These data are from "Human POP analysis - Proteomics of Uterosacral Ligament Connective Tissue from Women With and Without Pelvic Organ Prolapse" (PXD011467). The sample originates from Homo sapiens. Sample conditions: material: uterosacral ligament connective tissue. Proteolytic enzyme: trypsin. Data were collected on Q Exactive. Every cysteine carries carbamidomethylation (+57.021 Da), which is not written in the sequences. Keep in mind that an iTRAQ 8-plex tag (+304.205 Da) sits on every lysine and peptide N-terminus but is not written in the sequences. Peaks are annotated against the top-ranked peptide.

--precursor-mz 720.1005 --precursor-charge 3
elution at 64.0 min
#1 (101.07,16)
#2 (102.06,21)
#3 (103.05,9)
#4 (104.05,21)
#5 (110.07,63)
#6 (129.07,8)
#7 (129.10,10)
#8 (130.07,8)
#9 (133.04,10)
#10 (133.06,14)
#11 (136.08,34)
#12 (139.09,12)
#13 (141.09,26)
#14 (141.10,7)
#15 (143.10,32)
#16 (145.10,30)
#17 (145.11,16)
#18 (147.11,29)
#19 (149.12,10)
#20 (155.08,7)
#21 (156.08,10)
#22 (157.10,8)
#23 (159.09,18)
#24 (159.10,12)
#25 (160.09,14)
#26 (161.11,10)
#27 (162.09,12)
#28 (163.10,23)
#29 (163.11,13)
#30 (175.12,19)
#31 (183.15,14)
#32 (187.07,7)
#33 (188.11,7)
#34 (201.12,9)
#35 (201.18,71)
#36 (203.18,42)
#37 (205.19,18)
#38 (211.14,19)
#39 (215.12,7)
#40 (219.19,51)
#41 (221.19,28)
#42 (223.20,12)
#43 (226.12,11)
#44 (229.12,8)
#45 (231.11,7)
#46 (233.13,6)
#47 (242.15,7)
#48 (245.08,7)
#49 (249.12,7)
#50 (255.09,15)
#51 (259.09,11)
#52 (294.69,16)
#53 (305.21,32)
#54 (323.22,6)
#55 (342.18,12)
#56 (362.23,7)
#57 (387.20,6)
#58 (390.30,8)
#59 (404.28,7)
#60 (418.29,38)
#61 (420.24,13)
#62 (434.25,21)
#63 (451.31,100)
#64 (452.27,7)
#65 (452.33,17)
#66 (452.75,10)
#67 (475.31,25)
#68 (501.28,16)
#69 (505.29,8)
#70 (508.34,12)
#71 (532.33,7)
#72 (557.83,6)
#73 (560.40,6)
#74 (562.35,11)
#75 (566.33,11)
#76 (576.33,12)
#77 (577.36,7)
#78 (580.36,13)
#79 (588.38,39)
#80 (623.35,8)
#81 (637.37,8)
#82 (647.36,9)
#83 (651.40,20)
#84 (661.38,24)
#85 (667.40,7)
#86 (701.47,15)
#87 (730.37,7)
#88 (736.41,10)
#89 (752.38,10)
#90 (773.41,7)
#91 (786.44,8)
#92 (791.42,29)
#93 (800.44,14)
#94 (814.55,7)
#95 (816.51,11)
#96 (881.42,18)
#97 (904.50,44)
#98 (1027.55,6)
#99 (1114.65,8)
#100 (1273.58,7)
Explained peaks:
| m/z | ion |
|---|---|
| 102.06 | E immonium |
| 104.05 | M immonium |
| 110.07 | H immonium |
| 294.69 | y(2)²⁺ |
| 342.18 | PLM internal |
| 434.25 | b(1) |
| 451.31 | y(1) |
| 505.29 | b(2) |
| 576.33 | b(3) |
| 588.38 | y(2) |
| 647.36 | b(4) |
| 701.47 | y(3) |
| 773.41 | b(6)-H2O |
| 791.42 | b(6) |
| 814.55 | y(4) |
| 904.50 | b(7) |
| 1114.65 | b(9) |
Call: EAAASGLPLMVIIHK (prob. 99%)
Modifications: only the fixed ones
Precursor mass error: -0.4 ppm
Share of listed intensity explained: 26%
Protein: Thioredoxin domain-containing protein 12 (TXNDC12, O95881)
Measured neutral mass: 2157.280 Da